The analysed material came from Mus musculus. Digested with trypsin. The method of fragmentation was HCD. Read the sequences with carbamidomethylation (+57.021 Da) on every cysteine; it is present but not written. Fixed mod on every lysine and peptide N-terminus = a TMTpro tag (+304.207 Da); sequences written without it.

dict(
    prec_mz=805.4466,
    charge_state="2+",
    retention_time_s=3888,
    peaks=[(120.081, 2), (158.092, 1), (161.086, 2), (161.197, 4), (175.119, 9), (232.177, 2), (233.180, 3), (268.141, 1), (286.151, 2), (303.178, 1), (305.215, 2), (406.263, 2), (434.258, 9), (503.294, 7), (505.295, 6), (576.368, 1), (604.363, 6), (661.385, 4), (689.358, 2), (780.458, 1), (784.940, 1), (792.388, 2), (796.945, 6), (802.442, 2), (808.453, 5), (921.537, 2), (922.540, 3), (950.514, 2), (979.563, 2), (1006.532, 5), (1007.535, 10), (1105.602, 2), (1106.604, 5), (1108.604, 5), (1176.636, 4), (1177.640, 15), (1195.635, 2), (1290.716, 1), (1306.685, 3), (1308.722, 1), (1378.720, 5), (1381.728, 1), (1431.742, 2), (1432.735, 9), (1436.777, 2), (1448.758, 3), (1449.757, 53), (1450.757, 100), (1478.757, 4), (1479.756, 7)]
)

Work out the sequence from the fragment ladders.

The precursor sits at m/z 805.4466 with charge 2+, so the neutral mass is 1608.879 Da.

y ladder, read from the C-terminal end, beginning with water plus a proton (19.018):
y1 175.119: +156.101 = R
y2 303.178: +128.059 = Q
y4 503.294: +200.116 = possibly L/I + S, or T + V
y(n) 689.358: +186.064 = possibly W, or A + D, or E + G
y(n) 802.442: +113.084 = L/I
y(n) 1006.532: +204.090 = possibly F + G
y(n) 1105.602: +99.070 = V
y(n) 1176.636: +71.034 = A
Mass difference, last y ion to MH+: 433.25 = E with the terminal +304.21

b-ion series, N-terminus onward, starting at 1.007 (a proton):
b1 434.258: +433.251 = E with the terminal +304.21
b2 505.295: +71.037 = A
b3 604.363: +99.068 = V
b4 661.385: +57.022 = G
b5 808.453: +147.068 = F
b6 921.537: +113.084 = L/I

These steps get as far as EAVGFL[186.064 Da][200.116 Da]QR, leaving the gaps open. L = Leu or Ile.

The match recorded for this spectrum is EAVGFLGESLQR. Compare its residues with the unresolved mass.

GE accounts for the 186.064 gap (calc. 186.064).
SL accounts for the 200.116 gap (calc. 200.116).
Calculated mass 1608.880 Da; observed 1608.879 Da.

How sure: firm, 99%
Peak annotations: 120.081 [immonium F], 158.092 [y1-NH3], 175.119 [y1], 286.151 [y2-NH3], 303.178 [y2], 305.215 [cleaved tag], 406.263 [a1], 434.258 [b1], 503.294 [y4], 505.295 [b2], 576.368 [a3], 604.363 [b3], 661.385 [b4], 689.358 [y6], 780.458 [a5], 802.442 [y7], 808.453 [b5], 921.537 [b6], 1006.532 [y9], 1105.602 [y10], 1176.636 [y11]